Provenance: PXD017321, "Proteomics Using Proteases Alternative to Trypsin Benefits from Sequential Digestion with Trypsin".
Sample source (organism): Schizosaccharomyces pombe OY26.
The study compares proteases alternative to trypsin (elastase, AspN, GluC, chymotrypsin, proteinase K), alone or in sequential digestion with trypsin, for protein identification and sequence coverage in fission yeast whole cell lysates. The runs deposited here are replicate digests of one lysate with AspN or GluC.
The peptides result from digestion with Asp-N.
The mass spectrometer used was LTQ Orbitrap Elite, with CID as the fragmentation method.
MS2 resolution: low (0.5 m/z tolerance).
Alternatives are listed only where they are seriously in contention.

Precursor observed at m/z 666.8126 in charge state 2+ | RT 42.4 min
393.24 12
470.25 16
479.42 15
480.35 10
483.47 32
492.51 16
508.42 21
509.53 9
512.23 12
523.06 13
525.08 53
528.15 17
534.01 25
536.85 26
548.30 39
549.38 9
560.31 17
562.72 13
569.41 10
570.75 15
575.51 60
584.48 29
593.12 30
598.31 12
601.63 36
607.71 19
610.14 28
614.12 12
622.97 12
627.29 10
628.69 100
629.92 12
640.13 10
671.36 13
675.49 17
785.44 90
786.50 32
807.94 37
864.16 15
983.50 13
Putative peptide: DRVHYNPTTTE (confidence 0.99)
Modifications: none
Chemical formula: C56H85N17O21
Calculated monoisotopic mass: 1331.6106 Da
Share of listed intensity explained: 23%
Backbone bonds with an ion: 4 of 10
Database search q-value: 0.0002
Species: Schizosaccharomyces pombe
Measured neutral mass: 1331.611 Da
Residues the ladder does not order: D1-H4, P7-T8, T9-E11
Peak labels: 785.44 -> b6 | 548.30 -> y5 | 786.50 -> b6 isotope | 508.42 -> b4 | 983.50 -> b8 | 671.36 -> b5 | 549.38 -> y5 isotope | 509.53 -> b4 isotope